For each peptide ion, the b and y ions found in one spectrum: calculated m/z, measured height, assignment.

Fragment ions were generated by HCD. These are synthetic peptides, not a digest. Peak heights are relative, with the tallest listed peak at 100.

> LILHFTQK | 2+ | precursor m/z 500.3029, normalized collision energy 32
147.113; 24 <y1+>
227.175; 72 <b2+>
275.171; 8 <y2+>
330.677; 50 <y5++>
340.259; 3 <b3+>
376.219; 33 <y3+>
387.219; 61 <y6++>
443.761; 23 <y7++>
477.318; 11 <b4+>
523.287; 59 <y4+>
624.387; 8 <b5+>
660.346; 70 <y5+>
725.434; 6 <b6+>
773.430; 100 <y6+>
853.493; 3 <b7+>
886.515; 11 <y7+>

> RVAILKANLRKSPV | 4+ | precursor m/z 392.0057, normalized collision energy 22
118.086; 4 <y1+>
215.139; 24 <y2+>
256.177; 6 <b2+>
277.195; 1 <b5++>
302.171; 3 <y3+>
327.214; 57 <b3+>
338.214; 10 <y9+++>
375.908; 25 <y10+++>
376.761; 2 <b7++>
379.252; 5 <b10+++>
407.251; 4 <y7++>
413.603; 3 <y11+++>
421.951; 19 <b11+++>
433.782; 3 <b8++>
437.282; 1 <y12+++>
440.298; 79 <b4+>
442.769; 57 <y8++>
450.961; 47 <b12+++>
483.312; 9 <b13+++>
490.324; 5 <b9++>
506.817; 100 <y9++>
553.382; 20 <b5+>
563.359; 58 <y10++>
655.419; 2 <y12++>
813.494; 2 <y7+>
884.531; 3 <y8+>

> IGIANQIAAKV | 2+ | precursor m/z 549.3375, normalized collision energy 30
118.086; 10 <y1+>
171.113; 30 <b2+>
246.181; 34 <y2+>
284.197; 27 <b3+>
317.218; 19 <y3+>
355.234; 8 <b4+>
388.255; 36 <y4+>
407.743; 4 <y8++>
464.285; 9 <y9++>
469.277; 5 <b5+>
492.795; 3 <y10++>
501.340; 17 <y5+>
597.336; 9 <b6+>
629.398; 11 <y6+>
710.420; 4 <b7+>
743.441; 49 <y7+>
781.457; 4 <b8+>
814.478; 100 <y8+>
852.494; 7 <b9+>
927.562; 19 <y9+>
984.584; 66 <y10+>

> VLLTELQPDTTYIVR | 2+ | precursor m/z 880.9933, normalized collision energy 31
175.119; 7 <y1+>
213.160; 20 <b2+>
274.187; 2 <y2+>
326.244; 5 <b3+>
387.271; 2 <y3+>
427.292; 5 <b4+>
482.759; 1 <y8++>
550.335; 1 <y4+>
556.334; 7 <b5+>
669.418; 3 <b6+>
752.430; 16 <y6+>
867.457; 4 <y7+>
964.510; 100 <y8+>
1092.568; 24 <y9+>
1205.652; 21 <y10+>
1334.695; 9 <y11+>
1435.743; 12 <y12+>
1548.827; 4 <y13+>

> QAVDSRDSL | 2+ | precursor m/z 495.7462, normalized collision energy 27
132.102; 10 <y1+>
200.103; 18 <b2+>
219.134; 5 <y2+>
299.171; 9 <b3+>
329.169; 1 <b6++>
346.664; 2 <y6++>
396.198; 27 <y7++>
414.198; 1 <b4+>
430.199; 11 <b8++>
490.262; 9 <y4+>
577.294; 54 <y5+>
692.321; 100 <y6+>
791.389; 50 <y7+>
862.427; 11 <y8+>

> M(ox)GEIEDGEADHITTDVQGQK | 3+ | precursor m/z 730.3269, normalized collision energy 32
147.113; 19 <y1+>
205.064; 93 <b2+>
275.171; 7 <y2+>
332.193; 33 <y3+>
334.107; 100 <b3+>
447.191; 11 <b4+>
460.251; 19 <y4+>
559.320; 33 <y5+>
563.796; 15 <y10++>
621.310; 4 <y11++>
656.828; 15 <y12++>
674.347; 11 <y6+>
721.350; 15 <y13++>
749.860; 56 <y14++>
775.394; 19 <y7+>
807.374; 52 <y15++>
815.831; 7 <b15++>
871.895; 74 <y16++>
876.442; 89 <y8+>
928.437; 70 <y17++>
989.526; 41 <y9+>
992.958; 15 <y18++>
1021.469; 22 <y19++>
1126.585; 19 <y10+>
1241.612; 7 <y11+>
1312.649; 4 <y12+>

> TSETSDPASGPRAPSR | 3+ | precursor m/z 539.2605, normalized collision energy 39
175.119; 4 <y1+>
189.087; 7 <b2+>
318.130; 1 <b3+>
359.204; 1 <y3+>
370.712; 2 <y7++>
414.228; 2 <y8++>
430.241; 2 <y4+>
449.746; 2 <y9++>
498.273; 100 <y10++>
555.786; 3 <y11++>
599.302; 7 <y12++>
649.826; 11 <y13++>
714.347; 5 <y14++>
757.863; 2 <y15++>

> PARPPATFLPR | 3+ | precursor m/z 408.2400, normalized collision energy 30
169.097; 3 <b2+>
175.119; 17 <y1+>
211.629; 17 <b4++>
260.156; 10 <b5++>
272.172; 40 <y2+>
295.674; 19 <b6++>
325.198; 9 <b3+>
346.198; 7 <b7++>
385.256; 32 <y3+>
401.235; 1 <y7++>
419.732; 2 <b8++>
422.251; 7 <b4+>
449.761; 9 <y8++>
519.304; 4 <b5+>
527.811; 15 <y9++>
532.324; 47 <y4+>
563.330; 100 <y10++>
590.341; 27 <b6+>
633.372; 32 <y5+>
691.389; 13 <b7+>
704.409; 8 <y6+>
801.462; 3 <y7+>
838.457; 8 <b8+>
898.515; 16 <y8+>

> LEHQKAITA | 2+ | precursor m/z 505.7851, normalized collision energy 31
191.103; 100 <y2+>
243.134; 22 <b2+>
354.195; 17 <b6++>
380.193; 25 <b3+>
384.722; 92 <y7++>
410.737; 18 <b7++>
461.261; 15 <b8++>
503.319; 22 <y5+>
508.251; 16 <b4+>
631.377; 17 <y6+>
707.383; 44 <b6+>
768.436; 29 <y7+>
820.468; 40 <b7+>

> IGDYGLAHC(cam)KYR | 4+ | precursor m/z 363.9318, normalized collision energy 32
171.113; 19 <b2+>
175.119; 22 <y1+>
286.140; 14 <b3+>
313.658; 5 <y4++>
338.182; 17 <y2+>
382.187; 100 <y5++>
389.862; 1 <y9+++>
417.706; 74 <y6++>
449.203; 1 <b4+>
466.277; 26 <y3+>
474.248; 22 <y7++>
502.758; 100 <y8++>
506.225; 5 <b5+>
584.290; 25 <y9++>
626.308; 96 <y4+>
763.367; 32 <y5+>
834.404; 23 <y6+>
947.488; 1 <y7+>
1004.509; 3 <y8+>

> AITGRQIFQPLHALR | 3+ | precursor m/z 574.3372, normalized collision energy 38
175.119; 27 <y1+>
185.128; 22 <b2+>
248.653; 19 <y4++>
286.176; 3 <b3+>
288.203; 7 <y2+>
305.195; 3 <y5++>
314.182; 3 <b6++>
353.722; 9 <y6++>
359.240; 21 <y3+>
370.724; 1 <b7++>
496.299; 52 <y4+>
499.299; 8 <b5+>
508.288; 1 <b9++>
609.383; 18 <y5+>
627.357; 21 <b6+>
681.886; 2 <b12++>
706.436; 100 <y6+>
718.418; 8 <y12++>
740.441; 25 <b7+>
768.942; 51 <y13++>
825.484; 4 <y14++>
834.494; 10 <y7+>
887.510; 21 <b8+>
981.563; 7 <y8+>
1015.568; 14 <b9+>
1094.647; 3 <y9+>
1222.705; 2 <y10+>
1225.705; 1 <b11+>
1362.764; 1 <b12+>

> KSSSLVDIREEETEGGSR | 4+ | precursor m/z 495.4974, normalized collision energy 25
160.090; 1 <y3++>
175.119; 4 <y1+>
188.601; 6 <y4++>
253.122; 3 <y5++>
262.151; 5 <y2+>
301.679; 3 <b6++>
303.646; 7 <y6++>
319.172; 14 <y3+>
359.193; 1 <b7++>
376.194; 100 <y4+>
390.198; 4 <b4+>
492.251; 2 <b13+++>
493.785; 3 <b9++>
503.282; 39 <b5+>
505.237; 31 <y5+>
558.306; 1 <b10++>
575.260; 2 <y10++>
602.351; 5 <b6+>
606.284; 8 <y6+>
622.828; 15 <b11++>
631.802; 9 <y11++>
687.349; 66 <b12++>
689.316; 33 <y12++>
717.378; 14 <b7+>
737.873; 36 <b13++>
802.394; 6 <b14++>